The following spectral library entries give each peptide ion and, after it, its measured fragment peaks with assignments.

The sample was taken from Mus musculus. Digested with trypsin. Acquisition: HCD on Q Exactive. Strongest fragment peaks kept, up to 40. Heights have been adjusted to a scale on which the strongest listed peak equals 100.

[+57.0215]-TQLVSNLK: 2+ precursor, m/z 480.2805
(120.081,17) | (129.103,32) y1-18 | (130.087,14) y1-17 | (131.082,67) a1 | (136.076,25)
(141.066,15) | (147.113,21) y1 | (158.093,12) | (170.061,11) | (175.120,13)
(176.103,71) | (185.165,8) | (195.077,8) | (198.088,11) | (202.083,13) internal SN
(209.334,13) | (213.124,9) | (214.119,11) | (242.114,35) | (259.141,12) a2
(260.198,14) y2 | (269.124,11) b2-18 | (272.093,13) | (287.136,58) b2 | (301.151,11) internal VSN
(315.168,8) internal SNL | (374.240,15) y3 | (392.241,11) y7-18(2+) | (400.221,13) b3 | (412.730,12)
(414.236,11) internal LVSN | (440.749,15) | (444.247,9) y4-17 | (461.273,76) y4 | (466.201,11)
(560.342,67) y5 | (661.363,13) | (673.425,100) y6 | (784.462,28) y7-17 | (801.481,14) y7
Confidence: fairly confident, 90%